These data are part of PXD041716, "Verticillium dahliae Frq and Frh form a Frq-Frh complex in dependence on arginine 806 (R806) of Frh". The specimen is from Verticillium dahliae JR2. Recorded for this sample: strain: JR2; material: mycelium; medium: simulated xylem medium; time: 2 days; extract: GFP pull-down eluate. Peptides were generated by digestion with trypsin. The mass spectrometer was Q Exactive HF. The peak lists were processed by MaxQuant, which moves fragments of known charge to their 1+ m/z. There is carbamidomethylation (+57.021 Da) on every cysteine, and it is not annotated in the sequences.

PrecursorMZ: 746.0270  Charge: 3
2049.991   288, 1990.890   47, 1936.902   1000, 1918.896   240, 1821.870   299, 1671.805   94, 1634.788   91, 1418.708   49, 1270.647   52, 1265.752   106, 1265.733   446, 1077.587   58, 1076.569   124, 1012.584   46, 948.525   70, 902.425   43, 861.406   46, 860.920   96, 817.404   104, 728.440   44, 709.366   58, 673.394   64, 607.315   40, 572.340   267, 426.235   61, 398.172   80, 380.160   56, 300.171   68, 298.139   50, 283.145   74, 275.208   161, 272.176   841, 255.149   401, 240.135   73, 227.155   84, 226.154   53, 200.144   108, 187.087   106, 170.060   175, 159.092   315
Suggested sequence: WIDTSSEFGHGAFQTPAEKK (prob. 99%)
PTMs: none | Calculated mass: 2235.0596 Da | Mass error: -0.2 ppm | Share of listed intensity explained: 65% | Taxon: Verticillium dahliae | Measured neutral mass: 2235.059 Da
Annotated peaks: 159.092 (imm(W)), 272.176 (a2), 275.208 (y2), 298.139 (internal PAE), 300.171 (b2), 426.235 (internal PAEK), 572.340 (y5), 607.315 (y11^2+), 673.394 (y6), 709.366 (y13^2+), 817.404 (y15^2+), 860.920 (y16^2+), 902.425 (y17-H2O^2+), 948.525 (y8), 1076.569 (y10), 1270.647 (y12), 1821.870 (y17), 1918.896 (y18-H2O), 1936.902 (y18), 2049.991 (y19)